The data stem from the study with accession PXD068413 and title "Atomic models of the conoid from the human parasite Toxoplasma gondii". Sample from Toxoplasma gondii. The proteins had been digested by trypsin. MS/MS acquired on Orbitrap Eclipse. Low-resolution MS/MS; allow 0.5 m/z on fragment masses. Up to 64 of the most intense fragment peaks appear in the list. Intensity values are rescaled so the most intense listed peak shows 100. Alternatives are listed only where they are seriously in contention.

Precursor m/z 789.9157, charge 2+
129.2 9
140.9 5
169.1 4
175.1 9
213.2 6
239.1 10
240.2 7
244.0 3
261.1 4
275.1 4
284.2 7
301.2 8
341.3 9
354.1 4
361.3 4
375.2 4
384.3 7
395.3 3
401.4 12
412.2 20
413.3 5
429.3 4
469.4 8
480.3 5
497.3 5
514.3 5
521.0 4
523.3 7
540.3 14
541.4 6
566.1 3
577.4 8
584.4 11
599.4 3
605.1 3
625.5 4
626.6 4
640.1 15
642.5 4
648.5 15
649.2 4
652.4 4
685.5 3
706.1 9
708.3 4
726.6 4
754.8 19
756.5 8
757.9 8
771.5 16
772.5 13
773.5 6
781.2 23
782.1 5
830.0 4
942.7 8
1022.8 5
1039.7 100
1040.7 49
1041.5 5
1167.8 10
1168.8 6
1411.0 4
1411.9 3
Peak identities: 175.1 [y1 +R] | 401.4 [y3 +PE] | 514.3 [y4 +L] | 685.5 [y6 +NG] | 756.5 [y7 +A] | 942.7 [y9 +SV] | 1039.7 [y10 +P] | 1167.8 [y11 +K] | 584.4 [y11++] | 648.5 [y12++ +Q] | 706.1 [y13++ +D] | 754.8 [y14++ +P] | 169.1 [b2 +AP] | 284.2 [b3 +D] | 412.2 [b4 +Q] | 540.3 [b5 +K] | 497.3 [y4-NH3] | 395.3 [b4-NH3] | 523.3 [b5-NH3] | 781.2 [prec-H2O++] | 413.3 [b4 iso1] | 541.4 [b5 iso1] | 1040.7 [y10 iso1] | 1168.8 [y11 iso1]
Suggested sequence: APDQKPSVANGLPER
Chance of being right: 0.99
Elemental formula: C67H111N21O23 | Mass error: +0.4 ppm | Intensity explained: 60% | Cleavages seen: 11 of 14 | From protein: Alveolin domain containing intermediate filament IMC7 (IMC7, S8GJM7) | Position in protein: 369-383 | Taxon: Toxoplasma gondii | Neutral mass: 1577.817 Da | Order not shown by the fragments: S7-V8, N10-G11, P13-E14